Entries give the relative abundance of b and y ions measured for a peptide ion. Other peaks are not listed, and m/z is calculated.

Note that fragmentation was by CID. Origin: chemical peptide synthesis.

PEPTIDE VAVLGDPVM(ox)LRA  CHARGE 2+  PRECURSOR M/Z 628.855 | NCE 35
246.156 2 y2
270.181 24 b3
351.702 2 y6++
359.240 16 y3
383.265 16 b4
440.287 11 b5
494.268 14 y9++
506.276 9 y4
543.802 45 y10++
555.314 25 b6
579.321 5 y11++
584.331 53 b11++
605.344 2 y5
702.397 54 y6
751.435 5 b8
817.424 26 y7
874.445 100 y8
898.470 6 b9
987.529 33 y9
1011.554 6 b10
1086.598 2 y10

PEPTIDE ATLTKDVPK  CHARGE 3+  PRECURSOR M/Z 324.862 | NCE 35
173.092 11 b2
244.166 3 y2
258.163 2 b5++
293.682 1 y5++
315.676 2 b6++
343.234 3 y3
344.205 8 y6++
365.211 1 b7++
400.747 100 y7++
451.271 17 y8++
458.261 4 y4

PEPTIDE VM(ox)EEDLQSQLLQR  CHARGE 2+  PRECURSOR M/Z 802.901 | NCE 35
247.111 4 b2
303.178 23 y2
372.722 2 y6++
376.154 8 b3
416.262 41 y3
436.751 1 y7++
505.196 11 b4
529.346 54 y4
550.807 4 y9++
615.328 3 y10++
620.223 16 b5
657.404 31 y5
679.849 9 y11++
733.307 26 b6
744.436 100 y6
753.367 16 y12++
861.366 40 b7
872.495 57 y7
948.398 13 b8
985.579 21 y8
1076.456 24 b9
1100.606 27 y9
1189.541 31 b10
1229.648 13 y10
1302.625 26 b11
1358.691 35 y11
1430.683 25 b12

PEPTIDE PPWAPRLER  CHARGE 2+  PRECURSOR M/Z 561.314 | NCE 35
175.119 25 y1
304.162 2 y2
353.195 1 b6++
371.222 4 y6++
381.192 7 b3
409.737 2 b7++
417.246 5 y3
452.229 12 b4
464.262 31 y7++
474.259 15 b8++
512.788 100 y8++
549.282 9 b5
670.399 18 y5
705.383 6 b6
741.437 7 y6
818.467 3 b7
927.516 6 y7
947.510 69 b8
1024.569 5 y8

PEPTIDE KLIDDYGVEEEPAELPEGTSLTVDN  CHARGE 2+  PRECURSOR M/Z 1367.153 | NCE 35
448.204 1 y4
470.297 2 b4
561.288 2 y5
585.324 6 b5
648.320 2 y6
730.351 1 b13++
748.388 5 b6
749.368 6 y7
805.409 2 b7
806.389 4 y8
899.941 1 b16++
904.477 16 b8
935.432 1 y9
992.973 1 b18++
1032.484 87 y10
1033.520 55 b9
1043.497 1 b19++
1143.555 6 b21++
1145.568 32 y11
1162.563 19 b10
1194.079 6 b22++
1243.613 10 b23++
1274.611 9 y12
1291.605 84 b11
1301.126 14 b24++
1442.701 47 y14
1459.695 10 b13
1571.744 9 y15
1588.738 38 b14
1700.786 4 y16
1701.822 100 b15
1798.875 2 b16
1829.829 5 y17
1927.917 7 b17
1928.897 8 y18
1984.939 2 b18
1985.919 4 y19

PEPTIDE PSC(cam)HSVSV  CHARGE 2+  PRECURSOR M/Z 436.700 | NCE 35
185.092 31 b2
205.118 42 y2
285.110 2 b5++
304.187 6 y3
334.645 18 b6++
345.123 21 b3
378.161 100 b7++
388.174 6 y7++
391.219 4 y4
482.182 2 b4
569.214 17 b5
668.282 55 b6
688.308 40 y6
755.314 23 b7

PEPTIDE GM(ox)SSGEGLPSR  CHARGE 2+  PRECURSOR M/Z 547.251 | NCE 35
175.119 2 y1
205.064 6 b2
262.151 2 y2
292.096 3 b3
359.204 100 y3
379.128 2 b4
436.150 2 b5
472.288 5 y4
518.740 2 y10++
529.309 43 y5
565.192 4 b6
622.214 2 b7
658.352 5 y6
715.373 14 y7
735.298 42 b8
802.405 10 y8
889.437 27 y9

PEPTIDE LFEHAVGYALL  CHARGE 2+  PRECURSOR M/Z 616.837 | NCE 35
245.186 12 y2
261.160 2 b2
316.223 9 y3
377.698 2 b7++
459.229 1 b8++
479.286 2 y4
486.761 5 y9++
494.748 44 b9++
536.308 11 y5
551.290 100 b10++
560.295 12 y10++
598.298 21 b5
635.376 4 y6
697.367 19 b6
706.413 1 y7
754.388 4 b7
843.472 2 y8
917.452 29 b8
972.515 4 y9
988.489 40 b9
1101.573 13 b10
1119.583 1 y10

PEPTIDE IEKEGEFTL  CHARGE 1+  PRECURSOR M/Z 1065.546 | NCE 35
371.229 3 b3
380.218 1 y3
500.271 33 b4
509.261 1 y4
557.293 7 b5
566.282 2 y5
686.336 55 b6
695.325 8 y6
823.420 100 y7
833.404 90 b7
934.452 99 b8
952.462 21 y8

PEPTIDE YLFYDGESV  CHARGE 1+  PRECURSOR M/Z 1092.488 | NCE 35
334.161 1 y3
424.223 18 b3
506.209 9 y5
587.286 10 b4
669.273 36 y6
702.313 46 b5
759.335 10 b6
816.341 52 y7
888.377 100 b7
929.425 7 y8
975.409 68 b8